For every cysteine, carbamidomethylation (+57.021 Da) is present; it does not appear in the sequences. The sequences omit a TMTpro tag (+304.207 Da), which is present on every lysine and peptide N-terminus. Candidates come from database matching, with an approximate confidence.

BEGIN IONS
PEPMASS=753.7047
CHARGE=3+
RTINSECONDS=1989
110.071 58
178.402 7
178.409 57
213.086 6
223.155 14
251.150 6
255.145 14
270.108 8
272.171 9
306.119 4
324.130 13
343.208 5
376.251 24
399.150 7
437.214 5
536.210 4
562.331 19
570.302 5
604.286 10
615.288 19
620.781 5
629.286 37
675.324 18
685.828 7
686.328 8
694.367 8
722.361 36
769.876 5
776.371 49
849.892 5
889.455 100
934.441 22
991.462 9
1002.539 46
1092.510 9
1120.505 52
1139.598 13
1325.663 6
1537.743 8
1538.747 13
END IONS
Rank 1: AWCPDGEHILTATCAPR
Posterior probability: 99%
Competing matches: none close
Formula: C91[13C]7H152N26[15N]2O29S2
Theoretical neutral mass: 2258.0897 Da
Precursor mass error: +1.1 ppm
Share of listed intensity explained: 87%
Cleavages seen: 13 of 16
Source protein: Eukaryotic translation initiation factor 2A (EIF2A, Q9BY44)
Location: 364-380
Measured neutral mass: 2258.092 Da
Cleavage: one end was not made by the enzyme
Stretches of unproven order: P4-D5, T13-C14, P16-R17
Annotated peaks:
ion	m/z
y2+	272.171
y3+	343.208
y5+	604.286
y6+	675.324
y7+	776.371
y8+	889.455
y9+	1002.539
y10+	1139.598
y10++	570.302
y12+	1325.663
y14+	1537.743
b1+	376.251
b2+	562.331
b3+	722.361
b5+	934.441
b6+	991.462
b7+	1120.505
b8++	629.286
b9++	685.828
y2-NH3+	255.145
a3+	694.367
a7+	1092.510
PD internal	213.086
HI-CO internal	223.155
HI internal	251.150
PDG internal	270.108
GEH-H2O internal	306.119
GEH internal	324.130
PDGE internal	399.150
GEHI internal	437.214
PDGEH internal	536.210
Imm-H	110.071
b9++ iso1	686.328
y14+ iso1	1538.747

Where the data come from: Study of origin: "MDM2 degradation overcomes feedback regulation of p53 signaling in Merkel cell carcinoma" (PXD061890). organism=Homo sapiens. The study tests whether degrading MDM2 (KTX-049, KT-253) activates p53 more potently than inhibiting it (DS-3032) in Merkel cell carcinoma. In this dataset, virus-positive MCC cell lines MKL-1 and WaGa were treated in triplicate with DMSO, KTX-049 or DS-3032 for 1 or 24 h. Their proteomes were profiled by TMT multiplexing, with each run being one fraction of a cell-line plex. Peptides were produced with trypsin as the protease. Acquisition details: instrument Orbitrap Fusion Lumos, fragmentation HCD.